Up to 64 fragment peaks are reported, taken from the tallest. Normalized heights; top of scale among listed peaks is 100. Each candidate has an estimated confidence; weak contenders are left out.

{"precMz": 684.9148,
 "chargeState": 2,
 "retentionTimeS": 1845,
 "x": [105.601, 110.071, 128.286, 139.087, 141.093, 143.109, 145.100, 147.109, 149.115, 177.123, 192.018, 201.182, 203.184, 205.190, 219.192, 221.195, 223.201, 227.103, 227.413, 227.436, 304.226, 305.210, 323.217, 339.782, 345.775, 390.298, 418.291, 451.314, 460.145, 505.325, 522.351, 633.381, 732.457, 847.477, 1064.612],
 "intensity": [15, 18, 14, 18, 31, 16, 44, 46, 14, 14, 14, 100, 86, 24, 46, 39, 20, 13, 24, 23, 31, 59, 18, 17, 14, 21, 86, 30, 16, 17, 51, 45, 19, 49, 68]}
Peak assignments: 451.314 is y(1), 522.351 is y(2), 418.291 is b(1), 505.325 is b(2), 633.381 is b(3), 732.457 is b(4), 847.477 is b(5), 390.298 is a(1), 305.210 is tag ion
Rank 1: (itraq8)-LSQVDAK(itraq8), probability 0.70; or (itraq8)-ISQVDAK(itraq8), probability 0.30
The I/L forms fit the peaks equally well.
Precursor neutral mass: 1367.815 Da

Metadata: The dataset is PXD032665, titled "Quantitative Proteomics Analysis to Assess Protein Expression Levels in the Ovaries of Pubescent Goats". Origin (species): Capra hircus. Experimental condition: strain: Anhui white goat; material: ovary; itraq mix: prepubertal and pubertal ovaries. The digesting enzyme was trypsin. These spectra were measured on Q Exactive HF.